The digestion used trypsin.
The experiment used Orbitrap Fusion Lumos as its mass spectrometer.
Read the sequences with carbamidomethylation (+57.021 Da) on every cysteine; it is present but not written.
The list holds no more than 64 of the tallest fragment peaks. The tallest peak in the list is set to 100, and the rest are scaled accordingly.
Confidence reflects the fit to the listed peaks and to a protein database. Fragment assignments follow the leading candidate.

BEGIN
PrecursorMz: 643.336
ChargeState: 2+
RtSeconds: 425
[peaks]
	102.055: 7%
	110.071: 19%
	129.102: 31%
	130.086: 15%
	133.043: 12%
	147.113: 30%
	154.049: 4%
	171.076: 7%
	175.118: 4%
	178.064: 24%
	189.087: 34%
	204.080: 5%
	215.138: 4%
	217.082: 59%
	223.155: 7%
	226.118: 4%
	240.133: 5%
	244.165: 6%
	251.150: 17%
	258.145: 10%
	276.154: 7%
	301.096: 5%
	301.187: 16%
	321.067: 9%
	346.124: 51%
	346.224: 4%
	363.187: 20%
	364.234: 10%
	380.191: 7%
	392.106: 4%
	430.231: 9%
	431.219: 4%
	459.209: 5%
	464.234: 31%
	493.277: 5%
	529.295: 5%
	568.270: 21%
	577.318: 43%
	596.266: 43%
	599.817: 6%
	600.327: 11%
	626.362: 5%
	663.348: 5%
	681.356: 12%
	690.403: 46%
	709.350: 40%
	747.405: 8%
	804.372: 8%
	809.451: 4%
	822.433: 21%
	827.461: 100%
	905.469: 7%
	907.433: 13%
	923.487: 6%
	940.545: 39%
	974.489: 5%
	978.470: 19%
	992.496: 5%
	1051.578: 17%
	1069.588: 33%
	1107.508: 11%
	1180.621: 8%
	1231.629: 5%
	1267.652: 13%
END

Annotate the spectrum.
102.055 -> immonium E | 110.071 -> immonium H | 129.102 -> y1-H2O | 130.086 -> y1-NH3 | 147.113 -> y1 | 189.087 -> a2 | 215.138 -> internal IT | 217.082 -> b2 | 223.155 -> internal LH-CO | 251.150 -> internal LH | 258.145 -> y2-H2O | 276.154 -> y2 | 346.124 -> b3 | 363.187 -> y3 | 364.234 -> internal LHI | 380.191 -> internal ELH | 459.209 -> b4 | 464.234 -> y4 | 493.277 -> internal ELHI | 568.270 -> a5 | 577.318 -> y5 | 596.266 -> b5 | 599.817 -> y10++ | 681.356 -> a6 | 690.403 -> y6 | 709.350 -> b6 | 809.451 -> y7-H2O | 822.433 -> b7 | 827.461 -> y7 | 905.469 -> b8-H2O | 923.487 -> b8 | 940.545 -> y8 | 992.496 -> b9-H2O | 1051.578 -> y9-H2O | 1069.588 -> y9 | 1180.621 -> y10-H2O

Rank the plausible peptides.
SEELHIITSEK
Certainty: 0.99

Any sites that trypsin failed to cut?
Count: 0.